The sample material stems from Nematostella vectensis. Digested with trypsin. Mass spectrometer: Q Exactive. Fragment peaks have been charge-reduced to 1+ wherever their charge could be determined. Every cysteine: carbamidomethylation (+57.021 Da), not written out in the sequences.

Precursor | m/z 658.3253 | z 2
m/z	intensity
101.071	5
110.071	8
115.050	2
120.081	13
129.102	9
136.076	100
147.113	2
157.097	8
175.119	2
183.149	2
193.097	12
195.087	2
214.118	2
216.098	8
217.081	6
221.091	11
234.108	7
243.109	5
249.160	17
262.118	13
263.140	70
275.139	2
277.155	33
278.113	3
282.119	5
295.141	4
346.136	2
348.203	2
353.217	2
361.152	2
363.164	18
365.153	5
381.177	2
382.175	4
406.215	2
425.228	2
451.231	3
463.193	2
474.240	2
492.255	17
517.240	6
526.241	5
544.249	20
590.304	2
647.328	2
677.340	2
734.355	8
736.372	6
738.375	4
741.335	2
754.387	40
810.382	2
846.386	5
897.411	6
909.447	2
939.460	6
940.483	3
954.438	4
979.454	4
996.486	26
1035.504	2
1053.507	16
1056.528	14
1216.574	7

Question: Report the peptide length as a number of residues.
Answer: Peptide length = 13 residues.

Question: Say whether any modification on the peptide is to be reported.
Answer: No modification to report.

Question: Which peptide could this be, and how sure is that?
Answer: VGYGGQPIHGSPF
Certainty: firm
Not ruled out: n/a

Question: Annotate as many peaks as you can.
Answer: y2 263.140; y5 544.249; y7 754.387; y9 939.460; y10 996.486; y12 1216.574; b2 157.097; b9 909.447; b11 1053.507; y5-H2O 526.241; y7-H2O 736.372; y10-NH3 979.454; b11-H2O 1035.504; a2 129.102; internal GG 115.050; internal GY-CO 193.097; internal HG 195.087; internal GY 221.091; internal GGQ 243.109; internal GYG 278.113; internal HGS 282.119; internal PIH 348.203; internal PIHGS 492.255; immonium Q 101.071; immonium H 110.071; immonium F 120.081; immonium Y 136.076